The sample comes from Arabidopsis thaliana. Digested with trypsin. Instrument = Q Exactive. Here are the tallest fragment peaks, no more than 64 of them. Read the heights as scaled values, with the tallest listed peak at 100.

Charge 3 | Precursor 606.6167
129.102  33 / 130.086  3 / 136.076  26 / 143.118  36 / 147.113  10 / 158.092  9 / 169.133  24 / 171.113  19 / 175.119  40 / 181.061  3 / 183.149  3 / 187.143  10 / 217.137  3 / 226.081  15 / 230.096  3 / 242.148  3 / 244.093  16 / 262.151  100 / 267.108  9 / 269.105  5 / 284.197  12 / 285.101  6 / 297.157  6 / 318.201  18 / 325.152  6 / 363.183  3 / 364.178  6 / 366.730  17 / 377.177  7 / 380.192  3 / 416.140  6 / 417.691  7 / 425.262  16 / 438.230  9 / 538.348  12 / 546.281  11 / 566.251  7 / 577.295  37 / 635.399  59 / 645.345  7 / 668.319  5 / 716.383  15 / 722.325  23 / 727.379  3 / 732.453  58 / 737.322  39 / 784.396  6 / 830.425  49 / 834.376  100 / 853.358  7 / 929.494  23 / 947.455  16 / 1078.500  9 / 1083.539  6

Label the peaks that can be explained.
158.092 is y1-NH3, 175.119 is y1, 226.081 is b2-H2O, 244.093 is b2, 262.151 is y2, 269.105 is int(HM), 285.101 is int(M[Oxidation]H), 325.152 is b3-H2O, 377.177 is y3, 416.140 is int(M[Oxidation]HM), 417.691 is y7++, 438.230 is b4-H2O, 577.295 is y5, 722.325 is b6-H2O, 737.322 is y6, 834.376 is y7, 947.455 is y8, 1078.500 is y9

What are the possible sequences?
  ENVLM[Oxidation]HMLPC[Carbamidomethyl]SLDSR, secure
Probably mixed in: GLLVNAVAWNR, 2+, precursor 606.85. Ions: 171.113 is b2, 284.197 is b3, 546.281 is y4, 645.345 is y5, 716.383 is y6, 830.425 is y7, 929.494 is y8